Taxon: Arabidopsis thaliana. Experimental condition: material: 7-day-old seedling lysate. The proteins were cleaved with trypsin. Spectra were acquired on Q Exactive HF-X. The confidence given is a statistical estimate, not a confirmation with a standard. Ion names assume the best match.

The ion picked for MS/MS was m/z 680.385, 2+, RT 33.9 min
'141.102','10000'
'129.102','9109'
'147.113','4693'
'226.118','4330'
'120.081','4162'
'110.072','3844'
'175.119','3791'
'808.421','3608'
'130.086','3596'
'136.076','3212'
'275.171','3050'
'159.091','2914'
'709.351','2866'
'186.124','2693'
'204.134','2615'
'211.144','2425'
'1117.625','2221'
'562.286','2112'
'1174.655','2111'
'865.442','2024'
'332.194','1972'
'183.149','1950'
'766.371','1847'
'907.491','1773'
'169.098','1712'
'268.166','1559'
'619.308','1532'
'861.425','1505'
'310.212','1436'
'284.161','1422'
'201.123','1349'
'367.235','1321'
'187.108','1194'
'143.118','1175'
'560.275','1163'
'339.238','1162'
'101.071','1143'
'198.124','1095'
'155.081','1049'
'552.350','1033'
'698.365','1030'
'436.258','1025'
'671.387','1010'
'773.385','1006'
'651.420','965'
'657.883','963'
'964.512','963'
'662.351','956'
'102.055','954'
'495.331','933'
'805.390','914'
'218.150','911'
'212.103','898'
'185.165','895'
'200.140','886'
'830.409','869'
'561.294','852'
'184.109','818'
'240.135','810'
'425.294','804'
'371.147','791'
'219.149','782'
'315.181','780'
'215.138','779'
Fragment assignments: {"y1": 147.113, "y2": 218.150, "y3": 275.171, "y6": 562.286, "y7": 709.351, "y8": 808.421, "y9": 907.491, "y11": 1117.625, "y12": 1174.655, "b1": 186.124, "b5": 552.350, "b6": 651.420, "y1-H2O": 129.102, "y1-NH3": 130.086, "y2-H2O": 200.140, "y2-NH3": 201.123, "b2-NH3": 226.118, "b4-NH3": 436.258, "int. GPL": 268.166, "int. PLV": 310.212, "int. GPLV": 367.235, "imm E": 102.055, "imm F": 120.081}
Best hit: [+57.0215]-KGPLVVFGTEGAK
Certainty: 0.80
Other possibilities: K[+57.0215]GPLVVFGTEGAK - 0.10
The site of the modification is ambiguous.
Neutral mass: 1358.755 Da